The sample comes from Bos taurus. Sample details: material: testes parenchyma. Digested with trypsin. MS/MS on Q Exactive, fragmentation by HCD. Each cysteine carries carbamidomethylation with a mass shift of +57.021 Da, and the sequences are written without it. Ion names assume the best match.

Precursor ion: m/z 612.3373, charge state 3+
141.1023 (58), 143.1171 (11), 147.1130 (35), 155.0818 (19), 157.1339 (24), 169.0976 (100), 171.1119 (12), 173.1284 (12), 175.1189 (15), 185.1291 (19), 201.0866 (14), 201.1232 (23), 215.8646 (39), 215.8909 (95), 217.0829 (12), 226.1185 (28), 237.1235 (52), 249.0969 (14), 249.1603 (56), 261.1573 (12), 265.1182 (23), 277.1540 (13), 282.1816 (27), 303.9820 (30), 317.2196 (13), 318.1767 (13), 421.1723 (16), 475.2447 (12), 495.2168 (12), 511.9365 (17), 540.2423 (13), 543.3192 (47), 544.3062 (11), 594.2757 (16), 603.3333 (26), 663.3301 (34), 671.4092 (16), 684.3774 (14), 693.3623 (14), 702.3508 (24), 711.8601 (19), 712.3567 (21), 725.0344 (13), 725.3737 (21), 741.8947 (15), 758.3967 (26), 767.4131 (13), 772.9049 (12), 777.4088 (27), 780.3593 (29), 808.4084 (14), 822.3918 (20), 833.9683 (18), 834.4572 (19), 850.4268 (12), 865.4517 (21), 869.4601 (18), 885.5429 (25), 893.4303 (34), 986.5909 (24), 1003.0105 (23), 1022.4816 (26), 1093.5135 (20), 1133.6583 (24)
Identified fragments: 169.0976 = b2, 141.1023 = a2, 543.3192 = y5, 147.1130 = y1, 282.1816 = b3, 777.4088 = y14^2, 885.5429 = y8, 702.3508 = b7, 986.5909 = y9, 1133.6583 = y10, 833.9683 = y15^2, 421.1723 = ADYA internal, 671.4092 = y6, 741.8947 = y13^2, 684.3774 = y12^2, 317.2196 = y3
Best hit: PAIADYAFTTIKPELGK
Match confidence: 0.99
PTMs: none | Precursor error: +1.3 ppm | Matched intensity: 31% | Source protein: GTP-binding protein 10 (GTPBP10, Q3MHG6) | Location: 173-189 | Measured neutral mass: 1833.990 Da | Order taken from the database: P1-A2, Y6-A7, T10-I11, P13-E14, L15-G16